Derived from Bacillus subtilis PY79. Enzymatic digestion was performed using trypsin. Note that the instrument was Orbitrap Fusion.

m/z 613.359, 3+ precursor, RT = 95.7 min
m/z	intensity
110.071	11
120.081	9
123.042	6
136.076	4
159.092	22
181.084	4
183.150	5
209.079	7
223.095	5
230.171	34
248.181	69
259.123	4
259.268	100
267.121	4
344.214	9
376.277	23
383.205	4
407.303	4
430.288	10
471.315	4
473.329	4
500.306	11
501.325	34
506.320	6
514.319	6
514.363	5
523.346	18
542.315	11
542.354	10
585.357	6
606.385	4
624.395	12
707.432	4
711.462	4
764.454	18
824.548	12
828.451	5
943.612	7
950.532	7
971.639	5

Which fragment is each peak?
y1 +K(+229.16) at 376.277; y2 +F at 523.346; y3 +T at 624.395; y5 +GM(+15.99) at 828.451; b2 +(+229.16)-SL at 430.288; b3 +A at 501.325; b5 +IP at 711.462; b6 +I at 824.548; y2-NH3 at 506.320; y3-H2O at 606.385; y4-CH4SO at 707.432; y5-CH4SO at 764.454; y6-CH4SO at 950.532; a3 at 473.329; imm. F at 120.081; imm. W at 159.092; whole tag at 230.171

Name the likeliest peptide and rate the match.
{"(+229.16)-SLAIPIWGM(+15.99)TFK(+229.16)": "98%"}

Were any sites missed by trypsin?
No missed cleavages.

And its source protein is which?
Uncharacterized protein YqfD (yqfD, P54469), residues 279 to 290.

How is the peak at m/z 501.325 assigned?
m/z 501.325 is b3: the first 3 residues (SLA), charge 1+.